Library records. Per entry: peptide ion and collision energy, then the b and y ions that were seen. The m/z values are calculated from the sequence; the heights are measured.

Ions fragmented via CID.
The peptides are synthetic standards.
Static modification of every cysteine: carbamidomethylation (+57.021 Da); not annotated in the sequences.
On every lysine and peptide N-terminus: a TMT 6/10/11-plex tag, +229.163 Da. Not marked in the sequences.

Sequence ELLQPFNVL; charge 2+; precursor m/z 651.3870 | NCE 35
359.213(8) [b1+]
492.282(12) [y4+]
589.334(77) [y5+]
713.440(100) [b4+]
717.393(8) [y6+]
957.561(8) [b6+]
1071.604(8) [b7+]

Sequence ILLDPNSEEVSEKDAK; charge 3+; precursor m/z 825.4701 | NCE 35
343.254(8) [b1+]
376.276(5) [y1+]
447.313(27) [y2+]
456.338(9) [b2+]
460.302(5) [y4++]
524.824(2) [y5++]
562.340(3) [y3+]
568.340(6) [y6++]
569.422(9) [b3+]
617.874(8) [y7++]
682.395(7) [y8++]
684.449(91) [b4+]
746.917(2) [y9++]
781.502(1) [b5+]
790.433(6) [y10++]
847.454(1) [y11++]
895.545(100) [b6+]
919.598(3) [y4+]
953.494(10) [y13++]
957.035(3) [b13++]
1010.036(8) [y14++]
1014.549(24) [b14++]
1048.640(2) [y5+]
1050.067(4) [b15++]
1066.578(23) [y15++]
1111.620(3) [b8+]
1135.672(5) [y6+]
1234.741(1) [y7+]
1240.662(4) [b9+]
1339.731(2) [b10+]
1492.826(1) [y9+]

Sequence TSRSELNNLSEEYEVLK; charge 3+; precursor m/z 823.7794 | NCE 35
331.218(2) [b1+]
376.276(27) [y1+]
395.716(3) [b5++]
489.360(42) [y2+]
505.292(1) [y6++]
509.280(6) [b7++]
566.301(15) [b8++]
574.351(2) [b3+]
588.428(36) [y3+]
622.843(12) [b9++]
666.359(9) [b10++]
717.471(36) [y4+]
730.881(41) [b11++]
783.914(1) [y11++]
790.426(5) [b5+]
795.402(73) [b12++]
876.934(44) [b13++]
880.534(31) [y5+]
903.510(3) [b6+]
941.455(100) [b14++]
990.989(62) [b15++]
1009.577(13) [y6+]
1017.553(4) [b7+]
1026.544(1) [y15++]
1047.531(25) [b16++]
1070.060(2) [y16++]
1131.596(4) [b8+]
1138.619(9) [y7+]
1225.651(13) [y8+]
1244.680(4) [b9+]
1331.712(2) [b10+]
1338.735(2) [y9+]
1460.754(2) [b11+]
1589.797(2) [b12+]

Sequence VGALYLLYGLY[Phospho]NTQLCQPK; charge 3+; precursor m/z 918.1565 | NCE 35
329.239(3) [b1+]
376.276(16) [y1+]
381.212(3) [y4++]
386.260(1) [b2+]
437.755(3) [y5++]
457.297(4) [b3+]
473.328(100) [y2+]
501.784(3) [y6++]
552.308(3) [y7++]
570.381(9) [b4+]
601.387(27) [y3+]
609.329(8) [y8++]
730.844(8) [y9++]
733.445(13) [b5+]
761.418(56) [y4+]
787.386(13) [y10++]
815.897(25) [y11++]
846.529(25) [b6+]
874.502(52) [y5+]
897.428(86) [y12++]
953.970(4) [y13++]
959.613(33) [b7+]
1002.560(14) [y6+]
1010.512(3) [y14++]
1092.044(3) [y15++]
1103.608(5) [y7+]
1122.676(62) [b8+]
1148.586(3) [y16++]
1179.698(10) [b9+]
1184.105(3) [y17++]
1217.651(9) [y8+]
1292.782(19) [b10+]
1460.681(5) [y9+]
1535.811(13) [b11+]
1649.854(3) [b12+]
1750.902(3) [b13+]
1878.960(3) [b14+]
1992.044(3) [b15+]

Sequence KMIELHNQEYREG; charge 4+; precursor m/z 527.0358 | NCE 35
294.218(3) [b1++]
359.738(7) [b2++]
361.183(4) [y3+]
382.516(3) [y9+++]
404.251(20) [b6+++]
416.280(6) [b3++]
442.265(41) [b7+++]
448.199(17) [y7++]
463.225(1) [y11+++]
480.801(100) [b4++]
484.951(12) [b8+++]
506.905(7) [y12+++]
516.728(7) [y8++]
537.343(65) [b5++]
573.270(46) [y9++]
582.320(3) [b10+++]
587.428(1) [b1+]
605.873(41) [b6++]
634.354(2) [b11+++]
637.792(1) [y10++]
653.289(23) [y5+]
662.894(8) [b7++]
677.368(2) [b12+++]
718.469(1) [b2+]
759.854(2) [y12++]
781.348(15) [y6+]
791.445(1) [b9++]
895.390(20) [y7+]
960.595(1) [b4+]
1073.679(3) [b5+]

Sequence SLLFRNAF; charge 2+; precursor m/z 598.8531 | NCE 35
237.123(4) [y2+]
254.137(9) [y4++]
317.202(22) [b1+]
351.166(1) [y3+]
384.214(2) [y6++]
423.774(82) [b5++]
430.286(29) [b2+]
480.795(65) [b6++]
507.267(28) [y4+]
516.314(100) [b7++]
543.370(82) [b3+]
654.336(18) [y5+]
690.439(47) [b4+]
767.420(26) [y6+]
846.540(3) [b5+]
880.504(24) [y7+]
960.583(1) [b6+]
1031.620(2) [b7+]